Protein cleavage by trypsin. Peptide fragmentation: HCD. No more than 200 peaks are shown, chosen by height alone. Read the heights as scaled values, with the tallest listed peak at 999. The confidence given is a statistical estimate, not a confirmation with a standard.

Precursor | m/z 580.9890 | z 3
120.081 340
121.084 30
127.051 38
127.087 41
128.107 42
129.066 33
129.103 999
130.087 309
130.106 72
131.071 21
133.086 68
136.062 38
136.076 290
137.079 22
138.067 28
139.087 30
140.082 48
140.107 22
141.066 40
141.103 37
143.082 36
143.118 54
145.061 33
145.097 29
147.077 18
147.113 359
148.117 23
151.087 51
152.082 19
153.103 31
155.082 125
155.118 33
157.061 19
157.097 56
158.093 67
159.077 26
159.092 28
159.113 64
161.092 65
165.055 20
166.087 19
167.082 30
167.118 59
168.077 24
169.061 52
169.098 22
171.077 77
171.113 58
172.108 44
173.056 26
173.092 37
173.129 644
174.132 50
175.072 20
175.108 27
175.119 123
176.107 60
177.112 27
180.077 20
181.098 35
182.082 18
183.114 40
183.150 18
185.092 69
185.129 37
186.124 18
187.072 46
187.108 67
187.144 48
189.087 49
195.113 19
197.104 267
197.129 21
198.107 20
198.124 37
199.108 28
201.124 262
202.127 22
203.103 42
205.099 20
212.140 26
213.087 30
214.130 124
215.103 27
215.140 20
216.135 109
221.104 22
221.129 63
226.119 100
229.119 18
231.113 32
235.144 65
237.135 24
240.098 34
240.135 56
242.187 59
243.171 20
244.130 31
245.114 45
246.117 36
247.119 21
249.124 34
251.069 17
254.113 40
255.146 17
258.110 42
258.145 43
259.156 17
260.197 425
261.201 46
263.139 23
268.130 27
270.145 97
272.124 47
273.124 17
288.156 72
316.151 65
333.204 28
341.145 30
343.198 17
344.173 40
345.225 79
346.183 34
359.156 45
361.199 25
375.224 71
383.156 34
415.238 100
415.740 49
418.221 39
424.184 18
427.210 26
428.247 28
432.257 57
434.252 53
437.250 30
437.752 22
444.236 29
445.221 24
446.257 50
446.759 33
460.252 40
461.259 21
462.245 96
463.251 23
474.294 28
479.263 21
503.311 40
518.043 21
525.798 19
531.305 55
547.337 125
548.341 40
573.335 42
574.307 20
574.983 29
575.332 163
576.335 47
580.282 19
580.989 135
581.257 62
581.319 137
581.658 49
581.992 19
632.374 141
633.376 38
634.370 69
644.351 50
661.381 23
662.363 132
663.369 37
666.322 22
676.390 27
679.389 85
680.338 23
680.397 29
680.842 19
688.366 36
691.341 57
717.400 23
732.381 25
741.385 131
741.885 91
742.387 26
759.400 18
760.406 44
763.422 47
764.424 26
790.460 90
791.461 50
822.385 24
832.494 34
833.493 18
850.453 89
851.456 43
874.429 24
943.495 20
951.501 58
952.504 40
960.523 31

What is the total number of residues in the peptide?
16 residues long.

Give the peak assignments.
129.103 -> y(1)-H2O | 260.197 -> y(2) | 147.113 -> y(1) | 120.081 -> immonium F | 130.087 -> y(1)-NH3 | 197.104 -> b(2)-NH3 | 575.332 -> b(5) | 581.319 -> precursor+++ isotope | 580.989 -> precursor+++ | 662.363 -> b(6) | 741.385 -> b(14)++ | 547.337 -> a(5) | 214.130 -> b(2) | 462.245 -> b(4) | 741.885 -> b(14)++ isotope | 790.460 -> b(7) | 850.453 -> y(8) | 130.106 -> y(1)-H2O isotope | 375.224 -> y(3) | 634.370 -> a(6) | 316.151 -> internal-TVD | 242.187 -> y(2)-H2O | 951.501 -> y(9) | 434.252 -> a(4) | 644.351 -> b(6)-H2O | 791.461 -> b(7) isotope | 446.257 -> b(8)++ | 581.658 -> precursor+++ 2nd isotope | 576.335 -> b(5) isotope | 763.422 -> y(7) | 261.201 -> y(2) isotope | 851.456 -> y(8) isotope | 344.173 -> b(3)-NH3 | 548.341 -> a(5) isotope | 952.504 -> y(9) isotope | 663.369 -> b(6) isotope | 446.759 -> b(8)++ isotope | 960.523 -> b(9)-H2O | 437.250 -> b(8)-H2O++ | 121.084 -> immonium F isotope | 444.236 -> b(4)-H2O | 574.983 -> precursor-H2O+++ | 333.204 -> a(3) | 474.294 -> y(4) | 676.390 -> y(6) | 764.424 -> y(7) isotope | 742.387 -> b(14)++ 2nd isotope | 361.199 -> b(3) | 732.381 -> b(14)-H2O++ | 445.221 -> b(4)-NH3 | 148.117 -> y(1) isotope | 463.251 -> b(4) isotope | 437.752 -> b(8)-H2O++ isotope | 243.171 -> y(2)-NH3 | 198.107 -> b(2)-NH3 isotope | 581.992 -> precursor+++ 3rd isotope

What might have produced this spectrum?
{"GRFTISKTSSTTVDLK": "very high"}

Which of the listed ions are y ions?
y1, y2, y3, y4, y6, y7, y8 and y9.

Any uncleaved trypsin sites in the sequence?
After R2 and K7; 2 in total.

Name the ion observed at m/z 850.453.
m/z 850.453, ion y(8), the last 8 residues (SSTTVDLK), charge 1+.

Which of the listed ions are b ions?
b2, b3, b4, b5, b6, b7, b8 and b14.